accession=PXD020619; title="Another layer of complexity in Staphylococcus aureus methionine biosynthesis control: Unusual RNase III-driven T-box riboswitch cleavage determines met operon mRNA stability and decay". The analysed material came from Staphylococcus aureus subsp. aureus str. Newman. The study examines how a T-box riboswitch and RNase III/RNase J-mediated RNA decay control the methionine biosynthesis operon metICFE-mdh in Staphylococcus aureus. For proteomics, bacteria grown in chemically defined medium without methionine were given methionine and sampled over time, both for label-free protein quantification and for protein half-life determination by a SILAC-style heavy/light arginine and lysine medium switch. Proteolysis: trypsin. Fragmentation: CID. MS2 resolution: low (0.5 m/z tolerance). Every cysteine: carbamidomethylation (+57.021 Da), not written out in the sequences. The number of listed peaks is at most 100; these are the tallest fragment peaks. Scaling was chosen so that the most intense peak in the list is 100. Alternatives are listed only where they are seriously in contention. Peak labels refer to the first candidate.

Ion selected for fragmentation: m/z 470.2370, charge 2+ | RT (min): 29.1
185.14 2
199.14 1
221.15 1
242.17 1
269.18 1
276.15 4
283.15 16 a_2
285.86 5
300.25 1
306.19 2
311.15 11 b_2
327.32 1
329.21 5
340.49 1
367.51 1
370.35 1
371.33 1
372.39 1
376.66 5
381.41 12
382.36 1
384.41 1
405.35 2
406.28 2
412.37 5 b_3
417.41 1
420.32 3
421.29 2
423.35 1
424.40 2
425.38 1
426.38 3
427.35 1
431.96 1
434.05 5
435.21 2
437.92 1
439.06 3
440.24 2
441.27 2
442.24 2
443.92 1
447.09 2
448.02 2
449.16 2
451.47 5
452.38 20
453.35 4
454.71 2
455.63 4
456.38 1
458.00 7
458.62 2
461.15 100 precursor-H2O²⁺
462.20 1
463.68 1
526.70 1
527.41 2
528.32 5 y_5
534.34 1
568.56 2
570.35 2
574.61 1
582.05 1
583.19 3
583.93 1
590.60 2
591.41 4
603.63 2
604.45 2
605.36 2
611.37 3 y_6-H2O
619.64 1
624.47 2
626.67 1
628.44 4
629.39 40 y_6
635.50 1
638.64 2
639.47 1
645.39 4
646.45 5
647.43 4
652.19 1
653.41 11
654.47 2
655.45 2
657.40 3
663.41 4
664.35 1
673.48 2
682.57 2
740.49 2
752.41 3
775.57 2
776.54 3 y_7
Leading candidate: YFTGTQSK[Label:13C(6)15N(2)]
Confidence in the match: fairly high, 90%
Modified residues: a heavy SILAC label on K8 | Chemical formula: C36[13C]6H62N8[15N]2O14 | Precursor error: +0.6 ppm | Explained intensity: 45% | Bond coverage: 3 of 7 | From protein: Glutamate synthase, large subunit (gltB, A0A0H3KEH4) | Organism: Staphylococcus aureus | Observed mass: 938.459 Da | Order not shown by the fragments: G4-K8